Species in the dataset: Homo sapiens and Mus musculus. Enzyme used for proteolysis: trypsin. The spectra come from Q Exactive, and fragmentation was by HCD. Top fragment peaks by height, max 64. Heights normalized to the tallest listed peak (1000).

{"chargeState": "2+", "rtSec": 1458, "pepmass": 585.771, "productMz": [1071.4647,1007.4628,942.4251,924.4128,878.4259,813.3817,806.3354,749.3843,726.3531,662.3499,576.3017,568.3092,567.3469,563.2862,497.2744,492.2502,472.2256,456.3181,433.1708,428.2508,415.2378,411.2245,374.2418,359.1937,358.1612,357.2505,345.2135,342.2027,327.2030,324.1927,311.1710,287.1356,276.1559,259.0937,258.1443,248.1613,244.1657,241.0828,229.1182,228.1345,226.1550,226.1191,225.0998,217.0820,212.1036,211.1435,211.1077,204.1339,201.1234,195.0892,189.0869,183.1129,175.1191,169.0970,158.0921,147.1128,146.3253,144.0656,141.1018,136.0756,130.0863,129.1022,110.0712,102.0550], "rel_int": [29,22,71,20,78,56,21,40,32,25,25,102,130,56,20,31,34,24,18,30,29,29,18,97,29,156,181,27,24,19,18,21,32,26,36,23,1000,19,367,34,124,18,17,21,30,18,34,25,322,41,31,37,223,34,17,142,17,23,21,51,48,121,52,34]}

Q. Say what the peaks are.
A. 102.06 = E immonium, 129.10 = y1-H2O, 130.09 = y1-NH3, 136.08 = Y immonium, 147.11 = y1, 201.12 = a2, 211.11 = b2-H2O, 229.12 = b2, 248.16 = y2, 327.20 = y3-H2O, 345.21 = y3, 358.16 = b3, 428.25 = y4-CH4SO, 492.25 = y4, 563.29 = y5, 662.35 = y6-CH4SO, 726.35 = y6, 749.38 = y7-CH4SO, 813.38 = y7, 878.43 = y8-CH4SO, 924.41 = y8-H2O, 942.43 = y8, 1007.46 = y9-CH4SO, 1071.46 = y9

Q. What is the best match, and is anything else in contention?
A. VEESYAM(ox)PTK
Probability: 99%
Other candidates: none close

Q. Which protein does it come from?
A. Large ribosomal subunit protein mL48 (MRPL48, Q96GC5, Homo sapiens), residues 121 to 130; it is shared, with other genes numbering 1.

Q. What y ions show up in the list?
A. y1, y2, y3, y4, y5, y6, y7, y8 and y9.

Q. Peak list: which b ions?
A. b2 and b3.

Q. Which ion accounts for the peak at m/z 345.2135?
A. It is y3 at m/z 345.2135: the last 3 residues (PTK), charge 1+.